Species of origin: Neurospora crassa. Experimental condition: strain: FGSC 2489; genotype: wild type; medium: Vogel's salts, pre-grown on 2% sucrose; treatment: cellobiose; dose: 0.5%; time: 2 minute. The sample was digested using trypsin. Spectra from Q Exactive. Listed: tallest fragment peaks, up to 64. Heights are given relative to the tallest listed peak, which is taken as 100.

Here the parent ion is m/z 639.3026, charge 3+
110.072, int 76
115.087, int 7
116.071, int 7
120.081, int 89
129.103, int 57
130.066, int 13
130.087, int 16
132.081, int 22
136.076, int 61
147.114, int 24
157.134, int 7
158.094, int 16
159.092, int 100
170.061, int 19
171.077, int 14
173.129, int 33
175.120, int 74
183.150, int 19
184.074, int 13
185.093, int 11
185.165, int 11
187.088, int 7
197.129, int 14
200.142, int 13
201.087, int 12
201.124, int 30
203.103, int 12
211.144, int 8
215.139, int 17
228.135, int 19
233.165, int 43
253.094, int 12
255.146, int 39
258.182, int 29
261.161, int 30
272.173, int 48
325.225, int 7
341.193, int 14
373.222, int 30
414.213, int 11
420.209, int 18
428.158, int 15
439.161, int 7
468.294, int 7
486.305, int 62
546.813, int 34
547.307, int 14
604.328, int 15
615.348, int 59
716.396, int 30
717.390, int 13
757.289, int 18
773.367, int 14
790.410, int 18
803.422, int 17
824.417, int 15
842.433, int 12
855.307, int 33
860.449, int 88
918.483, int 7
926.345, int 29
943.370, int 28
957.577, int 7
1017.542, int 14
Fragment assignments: 175.120 -> y1, 272.173 -> y2, 373.222 -> y3, 486.305 -> y4, 615.348 -> y5, 716.396 -> y6, 803.422 -> y7, 860.449 -> y8, 943.370 -> b8, 158.094 -> y1-17, 255.146 -> y2-17, 468.294 -> y4-18, 842.433 -> y8-18, 855.307 -> b7-17, 428.158 -> b7-17^2, 926.345 -> b8-17, 197.129 -> LT-18 internal, 215.139 -> LT internal, 253.094 -> HD internal, 439.161 -> HDDA internal, 110.072 -> Imm-H, 120.081 -> Imm-F, 159.092 -> Imm-W
Likeliest peptide: WNGFHDDAIGSTELTPR, 0.99
Monoisotopic mass: 1914.8860 Da | Mass error: -0.0 ppm | Protein: P-loop containing nucleoside triphosphate hydrolase protein (NCU00102, Q7RYM6) | Position in protein: 303-319 | Taxon: Neurospora crassa | Observed mass: 1914.886 Da | Order not fixed by the main ion series: W1-A8